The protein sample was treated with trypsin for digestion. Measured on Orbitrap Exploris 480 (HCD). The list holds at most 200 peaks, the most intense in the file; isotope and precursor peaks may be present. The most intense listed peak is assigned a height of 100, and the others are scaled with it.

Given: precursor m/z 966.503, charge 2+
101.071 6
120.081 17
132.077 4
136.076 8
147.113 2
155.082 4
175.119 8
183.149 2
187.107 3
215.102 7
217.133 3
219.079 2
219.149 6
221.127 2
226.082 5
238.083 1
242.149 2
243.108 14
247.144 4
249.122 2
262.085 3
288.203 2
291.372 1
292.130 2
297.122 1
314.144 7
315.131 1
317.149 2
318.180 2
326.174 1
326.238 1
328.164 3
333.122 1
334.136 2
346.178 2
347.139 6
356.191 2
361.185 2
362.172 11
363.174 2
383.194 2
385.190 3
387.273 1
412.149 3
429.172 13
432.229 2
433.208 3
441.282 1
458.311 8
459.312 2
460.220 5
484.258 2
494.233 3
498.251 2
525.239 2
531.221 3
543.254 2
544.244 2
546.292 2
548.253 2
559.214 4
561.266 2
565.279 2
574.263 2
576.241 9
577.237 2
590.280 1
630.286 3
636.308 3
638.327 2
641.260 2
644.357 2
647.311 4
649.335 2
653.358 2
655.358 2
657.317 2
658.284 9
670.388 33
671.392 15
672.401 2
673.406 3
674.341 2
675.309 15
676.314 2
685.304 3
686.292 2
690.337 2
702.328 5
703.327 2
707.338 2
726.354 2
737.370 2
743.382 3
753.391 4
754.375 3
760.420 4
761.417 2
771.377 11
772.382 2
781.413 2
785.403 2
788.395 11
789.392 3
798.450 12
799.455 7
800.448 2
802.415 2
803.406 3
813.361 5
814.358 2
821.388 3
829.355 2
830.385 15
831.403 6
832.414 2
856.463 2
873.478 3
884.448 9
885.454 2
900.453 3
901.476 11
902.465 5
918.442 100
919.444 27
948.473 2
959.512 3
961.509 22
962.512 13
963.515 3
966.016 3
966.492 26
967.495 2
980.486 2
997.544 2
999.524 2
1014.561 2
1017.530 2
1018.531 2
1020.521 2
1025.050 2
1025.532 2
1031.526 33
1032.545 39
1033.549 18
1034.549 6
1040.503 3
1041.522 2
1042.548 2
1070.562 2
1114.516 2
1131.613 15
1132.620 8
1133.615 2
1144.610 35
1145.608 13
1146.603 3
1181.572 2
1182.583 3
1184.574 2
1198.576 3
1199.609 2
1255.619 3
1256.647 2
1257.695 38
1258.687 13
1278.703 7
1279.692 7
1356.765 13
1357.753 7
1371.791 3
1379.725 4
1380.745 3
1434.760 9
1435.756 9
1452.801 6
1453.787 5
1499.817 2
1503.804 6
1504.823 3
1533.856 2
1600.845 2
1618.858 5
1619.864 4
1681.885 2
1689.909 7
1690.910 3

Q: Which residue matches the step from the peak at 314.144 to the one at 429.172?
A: A gap of 115.028 fits aspartate (D), residue mass 115.027.

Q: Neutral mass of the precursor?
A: Using (m/z − 1.00728) × 2, the mass is 1930.991 Da.

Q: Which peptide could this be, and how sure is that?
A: NQADFVILIPNAAAGRFD, almost certain

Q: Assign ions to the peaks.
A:
ion	m/z
y4	494.233
y6	636.308
y8	821.388
y9	918.442
y10	1031.526
y11	1144.610
y12	1257.695
y13	1356.765
y15	1618.858
y16	1689.909
b2	243.108
b3	314.144
b4	429.172
b5	576.241
b6	675.309
b7	788.395
b8	901.476
b9	1014.561
y15-H2O	1600.845
b2-NH3	226.082
b3-NH3	297.122
b4-NH3	412.149
b5-NH3	559.214
b6-NH3	658.284
b8-NH3	884.448
b9-NH3	997.544
a6	647.311
a8	873.478
int FV-CO	219.149
int FV	247.144
int QAD	315.131
int NAAA	328.164
int DFV	362.172
int ADFV	433.208
Q immonium	101.071
F immonium	120.081
int DFV isotope	363.174
b6 isotope	676.314
b7 isotope	789.392
b8-NH3 isotope	885.454
y9 isotope	919.444
y11 isotope	1145.608
y11 2nd isotope	1146.603
y15 isotope	1619.864
y16 isotope	1690.910